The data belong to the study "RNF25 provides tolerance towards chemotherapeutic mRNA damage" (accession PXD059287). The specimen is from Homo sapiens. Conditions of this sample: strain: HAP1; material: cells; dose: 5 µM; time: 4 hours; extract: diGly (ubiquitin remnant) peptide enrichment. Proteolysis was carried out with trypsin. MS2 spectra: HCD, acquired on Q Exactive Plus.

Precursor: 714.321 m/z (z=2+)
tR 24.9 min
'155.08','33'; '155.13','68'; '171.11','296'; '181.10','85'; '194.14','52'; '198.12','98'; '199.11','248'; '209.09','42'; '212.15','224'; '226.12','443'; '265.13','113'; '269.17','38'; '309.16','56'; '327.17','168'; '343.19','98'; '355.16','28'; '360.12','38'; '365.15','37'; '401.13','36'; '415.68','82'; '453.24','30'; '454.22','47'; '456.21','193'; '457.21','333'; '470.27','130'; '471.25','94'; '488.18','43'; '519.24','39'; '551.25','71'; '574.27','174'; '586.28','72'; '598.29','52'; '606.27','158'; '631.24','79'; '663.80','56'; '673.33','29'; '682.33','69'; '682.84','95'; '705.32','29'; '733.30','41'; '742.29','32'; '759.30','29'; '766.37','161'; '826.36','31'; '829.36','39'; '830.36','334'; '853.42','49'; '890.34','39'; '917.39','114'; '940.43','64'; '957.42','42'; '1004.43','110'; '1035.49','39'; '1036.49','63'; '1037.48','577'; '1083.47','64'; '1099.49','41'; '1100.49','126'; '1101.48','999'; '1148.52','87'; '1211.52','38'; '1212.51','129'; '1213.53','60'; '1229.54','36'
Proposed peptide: TPQPSSPM[+15.9949]DQMGK[+8.0142], 0.99
PTMs: oxidation on M8 and a heavy SILAC label on K13
Formula: C51[13C]6H94N14[15N]2O22S2
Share of listed intensity explained: 73%
Backbone bonds with an ion: 11 of 12
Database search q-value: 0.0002
Neutral mass: 1426.627 Da
Residues whose order the peaks leave open: P7-M8
Annotation:
155.13  y1
171.11  a2
181.10  b2-H2O
194.14  y2-H2O
198.12  internal PQ-CO
199.11  b2
212.15  y2
226.12  internal PQ
309.16  b3-H2O
327.17  b3
343.19  y3
360.12  internal PM[+15.9949]D
415.68  y7^2
453.24  y4-H2O
454.22  y4-NH3
471.25  y4
488.18  internal PM[+15.9949]DQ
519.24  y10-CH4SO^2
551.25  y10^2
586.28  y5
598.29  b6
606.27  y11-H2O^2
631.24  internal PSSPM[+15.9949]D
663.80  y12^2
682.33  parent-CH4SO^2
705.32  parent-H2O^2
766.37  y7-CH4SO
830.36  y7
917.39  y8
940.43  y9-CH4SO
1004.43  y9
1037.48  y10-CH4SO
1083.47  y10-H2O
1101.48  y10
1211.52  y11-H2O
1212.51  y11-NH3
1229.54  y11